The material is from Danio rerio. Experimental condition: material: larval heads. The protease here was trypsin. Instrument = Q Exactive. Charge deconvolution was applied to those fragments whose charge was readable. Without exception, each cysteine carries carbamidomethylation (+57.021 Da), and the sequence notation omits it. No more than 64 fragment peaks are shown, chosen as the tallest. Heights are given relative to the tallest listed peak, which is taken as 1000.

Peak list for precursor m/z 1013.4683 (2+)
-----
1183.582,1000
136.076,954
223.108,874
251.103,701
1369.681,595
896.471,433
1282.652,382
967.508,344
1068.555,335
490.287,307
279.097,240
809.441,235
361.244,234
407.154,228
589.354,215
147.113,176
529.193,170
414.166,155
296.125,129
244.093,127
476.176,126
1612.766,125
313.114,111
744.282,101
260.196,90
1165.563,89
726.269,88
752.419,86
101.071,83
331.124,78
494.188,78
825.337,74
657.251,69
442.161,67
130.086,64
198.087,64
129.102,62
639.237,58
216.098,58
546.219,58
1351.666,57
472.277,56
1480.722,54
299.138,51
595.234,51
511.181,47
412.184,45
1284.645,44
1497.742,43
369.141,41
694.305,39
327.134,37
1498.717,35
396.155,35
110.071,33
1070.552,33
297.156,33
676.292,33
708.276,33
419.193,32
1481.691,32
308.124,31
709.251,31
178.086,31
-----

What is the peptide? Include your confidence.
SYYDQSVDTASGYVETIK
Confidence: very strong, 99%

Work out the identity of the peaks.
101.071 Q immonium | 129.102 y1-H2O | 130.086 y1-NH3 | 136.076 Y immonium | 147.113 y1 | 198.087 int QS-H2O | 216.098 int QS | 223.108 a2 | 244.093 int DQ | 251.103 b2 | 260.196 y2 | 279.097 int YD | 299.138 int YY-CO | 308.124 int SGY | 313.114 int DQS-H2O | 327.134 int YY | 331.124 int DQS | 361.244 y3 | 396.155 b3-H2O | 407.154 int YDQ | 414.166 b3 | 442.161 int YYD | 472.277 y4-H2O | 490.287 y4 | 494.188 int YDQS | 511.181 b4-H2O | 529.193 b4 | 589.354 y5 | 639.237 b5-H2O | 657.251 b5 | 726.269 b6-H2O | 744.282 b6 | 752.419 y6 | 809.441 y7 | 825.337 b7-H2O | 896.471 y8 | 967.508 y9 | 1068.555 y10 | 1165.563 y11-H2O | 1183.582 y11 | 1282.652 y12 | 1351.666 y13-H2O | 1369.681 y13 | 1480.722 y14-NH3 | 1497.742 y14 | 1612.766 y15

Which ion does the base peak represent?
The signal at m/z 1183.582 is annotated y11: the last 11 residues (DTASGYVETIK), charge 1+.

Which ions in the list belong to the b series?
b2, b3, b4, b5 and b6.

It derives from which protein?
Apolipoprotein C-II (apoc2, E9QEQ1), residues 43 to 60.